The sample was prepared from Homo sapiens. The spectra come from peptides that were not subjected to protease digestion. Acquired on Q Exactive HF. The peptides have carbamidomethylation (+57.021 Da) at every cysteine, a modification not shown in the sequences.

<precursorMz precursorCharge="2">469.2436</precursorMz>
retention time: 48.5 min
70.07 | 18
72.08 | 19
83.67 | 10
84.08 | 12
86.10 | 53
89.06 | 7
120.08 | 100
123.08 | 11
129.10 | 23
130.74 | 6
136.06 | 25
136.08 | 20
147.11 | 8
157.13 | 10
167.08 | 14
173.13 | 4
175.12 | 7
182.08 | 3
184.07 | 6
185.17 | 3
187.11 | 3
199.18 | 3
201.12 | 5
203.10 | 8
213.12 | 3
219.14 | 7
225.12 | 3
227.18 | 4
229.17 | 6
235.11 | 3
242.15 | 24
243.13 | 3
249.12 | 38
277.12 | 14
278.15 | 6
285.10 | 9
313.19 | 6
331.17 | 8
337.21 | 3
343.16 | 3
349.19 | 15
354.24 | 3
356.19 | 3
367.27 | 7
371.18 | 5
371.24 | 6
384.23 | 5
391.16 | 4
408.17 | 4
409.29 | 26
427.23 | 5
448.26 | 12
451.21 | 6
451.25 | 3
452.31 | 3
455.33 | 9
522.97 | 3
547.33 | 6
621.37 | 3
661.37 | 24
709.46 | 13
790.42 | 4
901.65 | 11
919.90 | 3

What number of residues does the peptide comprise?
Residue count: 8.

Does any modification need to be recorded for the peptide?
No, none to report.

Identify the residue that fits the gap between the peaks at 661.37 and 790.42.
Gap of 129.05 observed, consistent with residue mass 129.04 for glutamate (E).

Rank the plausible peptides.
FENVVAMK
Confidence: almost certain

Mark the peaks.
120.08 = imm(F), 249.12 = a2, 661.37 = y6, 129.10 = y1-H2O, 72.08 = imm(V), 349.19 = y3, 277.12 = b2, 84.08 = imm(K-NH3), 448.26 = y4, 147.11 = y1, 313.19 = int NVV, 278.15 = y2, 547.33 = y5, 384.23 = int NVVA, 790.42 = y7, 391.16 = b3, 343.16 = int ENV

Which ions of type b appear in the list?
b2 and b3.

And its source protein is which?
DNA (cytosine-5)-methyltransferase 3B (DNMT3B, Q9UBC3), residues 696 to 703.